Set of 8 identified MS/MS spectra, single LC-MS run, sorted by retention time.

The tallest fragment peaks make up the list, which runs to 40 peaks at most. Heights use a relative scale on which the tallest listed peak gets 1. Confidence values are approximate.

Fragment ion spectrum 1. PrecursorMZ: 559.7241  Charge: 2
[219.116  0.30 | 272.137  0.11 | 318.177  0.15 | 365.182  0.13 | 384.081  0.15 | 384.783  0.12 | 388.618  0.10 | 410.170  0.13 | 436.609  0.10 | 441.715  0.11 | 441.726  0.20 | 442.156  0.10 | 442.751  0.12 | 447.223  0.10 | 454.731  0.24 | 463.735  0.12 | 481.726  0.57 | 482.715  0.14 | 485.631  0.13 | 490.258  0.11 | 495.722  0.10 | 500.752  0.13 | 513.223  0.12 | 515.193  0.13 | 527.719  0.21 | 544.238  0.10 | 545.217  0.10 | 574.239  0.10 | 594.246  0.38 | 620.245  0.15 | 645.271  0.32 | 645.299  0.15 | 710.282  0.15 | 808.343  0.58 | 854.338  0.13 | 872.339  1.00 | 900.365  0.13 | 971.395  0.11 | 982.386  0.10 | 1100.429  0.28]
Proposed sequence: M(ox)VYDM(ox)ENGK
Assignment confidence: 0.99
Competing matches: none in contention
Fragment matches:
a2 219.116
y3 318.177
b3 410.170
y4 447.223
y5 594.246
y7-CH4SO 808.343
y7-H2O 854.338
y7 872.339
y8 971.395

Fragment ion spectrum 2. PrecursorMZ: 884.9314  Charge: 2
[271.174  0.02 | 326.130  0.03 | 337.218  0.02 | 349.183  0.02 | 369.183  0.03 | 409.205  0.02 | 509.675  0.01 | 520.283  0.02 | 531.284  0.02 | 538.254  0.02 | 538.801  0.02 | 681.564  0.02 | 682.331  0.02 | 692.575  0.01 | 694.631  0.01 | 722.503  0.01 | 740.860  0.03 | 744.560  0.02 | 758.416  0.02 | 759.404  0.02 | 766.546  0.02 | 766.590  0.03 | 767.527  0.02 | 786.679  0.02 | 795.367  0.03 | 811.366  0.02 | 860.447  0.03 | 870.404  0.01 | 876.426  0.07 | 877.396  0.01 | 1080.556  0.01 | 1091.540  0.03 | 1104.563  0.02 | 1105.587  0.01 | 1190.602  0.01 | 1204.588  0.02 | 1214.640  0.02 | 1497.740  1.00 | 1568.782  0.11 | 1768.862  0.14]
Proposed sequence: AEAPPVDETTNLLNER
Assignment confidence: 0.90
Competing matches: none in contention
Fragment matches:
b4 369.183
int(PPVD) 409.205
y4 531.284
y13-NH3++ 740.860
y6 758.416
parent-NH3++ 876.426
y10 1204.588
y13 1497.740
y14 1568.782
parent 1768.862

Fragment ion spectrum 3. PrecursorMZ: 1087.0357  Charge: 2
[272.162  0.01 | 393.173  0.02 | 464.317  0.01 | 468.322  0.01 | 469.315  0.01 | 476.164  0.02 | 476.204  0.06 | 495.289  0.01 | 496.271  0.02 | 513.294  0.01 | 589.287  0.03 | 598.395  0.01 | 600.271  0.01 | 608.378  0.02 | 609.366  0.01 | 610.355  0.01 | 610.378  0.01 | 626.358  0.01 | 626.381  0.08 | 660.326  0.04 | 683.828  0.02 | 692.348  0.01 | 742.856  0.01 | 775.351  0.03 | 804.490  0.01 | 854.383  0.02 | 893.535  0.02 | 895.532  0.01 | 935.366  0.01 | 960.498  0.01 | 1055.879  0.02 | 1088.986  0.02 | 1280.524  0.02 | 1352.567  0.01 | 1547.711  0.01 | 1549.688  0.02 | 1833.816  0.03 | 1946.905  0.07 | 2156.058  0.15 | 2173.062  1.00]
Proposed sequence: ILLQGTPVAQM(ox)TEDAIDGER
Assignment confidence: 0.90
Competing matches: none in contention
Fragment matches:
b4 468.322
y4 476.204
y5 589.287
b6-H2O 608.378
b6 626.381
y6 660.326
y7 775.351
b8-H2O 804.490
b9 893.535
y11 1280.524
y17 1833.816
y18 1946.905
parent 2173.062

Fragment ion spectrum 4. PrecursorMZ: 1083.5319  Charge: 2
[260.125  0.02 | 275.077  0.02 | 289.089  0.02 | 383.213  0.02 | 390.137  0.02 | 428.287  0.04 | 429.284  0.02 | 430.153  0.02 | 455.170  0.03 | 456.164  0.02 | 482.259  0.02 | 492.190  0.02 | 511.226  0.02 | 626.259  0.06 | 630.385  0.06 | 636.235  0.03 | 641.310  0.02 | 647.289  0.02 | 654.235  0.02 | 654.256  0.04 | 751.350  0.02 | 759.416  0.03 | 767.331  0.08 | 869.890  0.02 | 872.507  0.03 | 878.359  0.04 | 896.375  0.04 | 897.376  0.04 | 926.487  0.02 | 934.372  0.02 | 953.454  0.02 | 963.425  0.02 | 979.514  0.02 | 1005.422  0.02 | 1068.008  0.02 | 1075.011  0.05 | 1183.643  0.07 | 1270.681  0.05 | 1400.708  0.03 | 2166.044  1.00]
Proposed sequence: C(cam)AGTTYLESPVDLETTPLAK
Assignment confidence: 0.90
Competing matches: none in contention
Fragment matches:
b3 289.089
b4 390.137
y4 428.287
a6 626.259
y6 630.385
b6-H2O 636.235
b6 654.256
y7 759.416
b7 767.331
y8 872.507
b8-H2O 878.359
b8 896.375
b8 13C 897.376
parent-NH3++ 1075.011
y11 1183.643
y12 1270.681
parent 2166.044

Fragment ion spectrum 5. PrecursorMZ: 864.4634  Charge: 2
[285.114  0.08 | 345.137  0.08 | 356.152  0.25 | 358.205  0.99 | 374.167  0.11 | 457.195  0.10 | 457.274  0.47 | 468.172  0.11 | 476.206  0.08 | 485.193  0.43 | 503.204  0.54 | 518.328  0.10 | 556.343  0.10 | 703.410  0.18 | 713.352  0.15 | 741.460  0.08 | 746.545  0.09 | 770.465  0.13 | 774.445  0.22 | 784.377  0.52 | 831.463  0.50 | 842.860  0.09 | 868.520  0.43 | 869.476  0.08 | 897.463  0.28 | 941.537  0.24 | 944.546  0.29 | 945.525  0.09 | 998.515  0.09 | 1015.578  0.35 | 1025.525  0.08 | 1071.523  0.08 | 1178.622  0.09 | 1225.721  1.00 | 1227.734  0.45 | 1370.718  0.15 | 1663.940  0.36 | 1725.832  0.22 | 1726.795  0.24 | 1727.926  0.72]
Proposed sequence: SAGSAEPLALGAFVVPNK
Assignment confidence: 0.99
Competing matches: none in contention
Fragment matches:
b4-H2O 285.114
int(GSAE) 345.137
b5-H2O 356.152
y3 358.205
b5 374.167
y4 457.274
b6-H2O 485.193
b6 503.204
y5 556.343
y6 703.410
b8 713.352
y7 774.445
b9 784.377
y8 831.463
b10 897.463
y9 944.546
y10 1015.578
b12 1025.525
y12 1225.721
b15 1370.718
parent 1727.926

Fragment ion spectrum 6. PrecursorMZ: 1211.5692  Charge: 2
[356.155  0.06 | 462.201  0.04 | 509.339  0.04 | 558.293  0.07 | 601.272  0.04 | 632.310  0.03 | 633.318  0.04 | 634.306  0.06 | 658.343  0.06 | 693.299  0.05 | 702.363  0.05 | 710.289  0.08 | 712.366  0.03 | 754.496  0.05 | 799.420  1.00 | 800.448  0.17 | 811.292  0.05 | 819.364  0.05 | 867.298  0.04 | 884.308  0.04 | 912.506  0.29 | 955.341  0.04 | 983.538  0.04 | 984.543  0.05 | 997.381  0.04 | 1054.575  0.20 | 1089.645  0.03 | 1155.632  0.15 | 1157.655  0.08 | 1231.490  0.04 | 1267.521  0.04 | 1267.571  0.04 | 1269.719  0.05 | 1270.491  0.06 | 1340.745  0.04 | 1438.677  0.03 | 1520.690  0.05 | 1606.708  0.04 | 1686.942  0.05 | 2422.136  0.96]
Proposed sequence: ASC(cam)SDSEFAQALTAALPPESLTR
Assignment confidence: 0.90
Competing matches: none in contention
Fragment matches:
y6 702.363
y7 799.420
b8 884.308
y8 912.506
b9 955.341
y9 983.538
y10 1054.575
y11 1155.632
b12 1267.521
b16-NH3 1606.708
parent 2422.136

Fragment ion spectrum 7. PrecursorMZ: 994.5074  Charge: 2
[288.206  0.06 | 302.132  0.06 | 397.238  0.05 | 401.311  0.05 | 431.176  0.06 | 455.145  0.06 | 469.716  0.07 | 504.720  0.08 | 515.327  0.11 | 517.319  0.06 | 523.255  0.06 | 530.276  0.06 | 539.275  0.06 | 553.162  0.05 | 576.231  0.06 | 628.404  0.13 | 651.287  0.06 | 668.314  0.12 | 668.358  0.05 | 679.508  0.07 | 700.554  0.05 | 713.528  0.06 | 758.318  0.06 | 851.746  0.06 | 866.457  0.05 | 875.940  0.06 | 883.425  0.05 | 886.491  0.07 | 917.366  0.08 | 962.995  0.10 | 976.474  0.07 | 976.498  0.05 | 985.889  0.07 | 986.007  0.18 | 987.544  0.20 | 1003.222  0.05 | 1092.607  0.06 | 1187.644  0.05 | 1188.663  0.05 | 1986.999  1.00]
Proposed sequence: QLEESVDSLTEELVQLR
Assignment confidence: 0.90
Competing matches: none in contention
Fragment matches:
y2 288.206
int(SVD) 302.132
int(ESVD) 431.176
y4 515.327
y5 628.404
b6-H2O 668.314
y7 886.491
parent-NH3++ 986.007
y8 987.544
y10 1187.644

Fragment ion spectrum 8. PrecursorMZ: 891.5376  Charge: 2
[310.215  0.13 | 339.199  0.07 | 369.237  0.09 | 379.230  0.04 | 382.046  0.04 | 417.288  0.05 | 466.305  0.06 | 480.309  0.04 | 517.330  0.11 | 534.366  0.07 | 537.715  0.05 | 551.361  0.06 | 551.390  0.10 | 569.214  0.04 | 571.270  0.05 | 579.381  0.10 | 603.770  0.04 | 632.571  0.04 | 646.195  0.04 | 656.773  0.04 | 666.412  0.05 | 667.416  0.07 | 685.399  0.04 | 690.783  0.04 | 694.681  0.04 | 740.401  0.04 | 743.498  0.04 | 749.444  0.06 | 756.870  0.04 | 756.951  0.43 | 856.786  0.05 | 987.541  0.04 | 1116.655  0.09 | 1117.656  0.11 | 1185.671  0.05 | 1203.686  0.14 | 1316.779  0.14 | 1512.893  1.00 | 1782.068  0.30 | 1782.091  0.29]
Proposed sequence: VGLPVLSPEFLLTGVLK
Assignment confidence: 0.90
Competing matches: none in contention
Fragment matches:
y5 517.330
a6 551.390
b6 579.381
b7 666.412
y7 743.498
y14++ 756.951
y10 1116.655
y10 13C 1117.656
y11-H2O 1185.671
y11 1203.686
y12 1316.779
y14 1512.893
parent 1782.068

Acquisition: The sample was prepared from Bos taurus. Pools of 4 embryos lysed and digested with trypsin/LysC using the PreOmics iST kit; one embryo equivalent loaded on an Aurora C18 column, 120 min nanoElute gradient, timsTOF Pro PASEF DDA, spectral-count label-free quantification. Digestion of the proteins employed trypsin. Mass spectrometer used: timsTOF.